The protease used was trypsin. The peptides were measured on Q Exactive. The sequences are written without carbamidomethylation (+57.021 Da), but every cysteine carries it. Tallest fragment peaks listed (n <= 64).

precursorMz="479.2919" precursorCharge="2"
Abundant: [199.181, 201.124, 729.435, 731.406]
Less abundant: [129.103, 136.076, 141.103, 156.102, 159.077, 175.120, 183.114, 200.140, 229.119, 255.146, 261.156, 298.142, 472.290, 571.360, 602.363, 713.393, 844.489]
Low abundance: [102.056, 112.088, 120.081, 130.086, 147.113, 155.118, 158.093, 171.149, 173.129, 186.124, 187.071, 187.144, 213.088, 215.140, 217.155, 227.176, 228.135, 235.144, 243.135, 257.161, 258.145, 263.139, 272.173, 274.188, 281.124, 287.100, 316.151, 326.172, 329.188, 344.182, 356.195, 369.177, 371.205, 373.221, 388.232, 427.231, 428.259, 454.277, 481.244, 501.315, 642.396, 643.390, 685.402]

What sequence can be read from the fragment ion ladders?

The precursor sits at m/z 479.2919 with charge 2+, so the neutral mass is 956.569 Da.

y ladder (C-terminus first), start = water + proton (19.018):
y1 175.120: +156.102 = R
y2 274.188: +99.068 = V
y3 388.232: +114.044 = N
y4 501.315: +113.083 = L/I
y5 602.363: +101.048 = T
y6 731.406: +129.043 = E
y7 844.489: +113.083 = L/I
Remainder from the last y ion to MH+: 113.09 = L/I

The peptide assignment is ILETINVR, for which the calculated mass is 956.565 Da. The masses do not tell L from I, so that choice is not read from the ladders.

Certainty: confident
Fragment matches: {"731.406": "y6", "199.181": "a2", "602.363": "y5", "175.120": "y1", "844.489": "y7", "713.393": "y6-H2O", "227.176": "b2", "371.205": "y3-NH3", "501.315": "y4", "158.093": "y1-NH3", "388.232": "y3", "326.172": "internal LET-H2O", "274.188": "y2", "257.161": "y2-NH3", "112.088": "R-NH3 immonium", "102.056": "E immonium", "344.182": "internal LET"}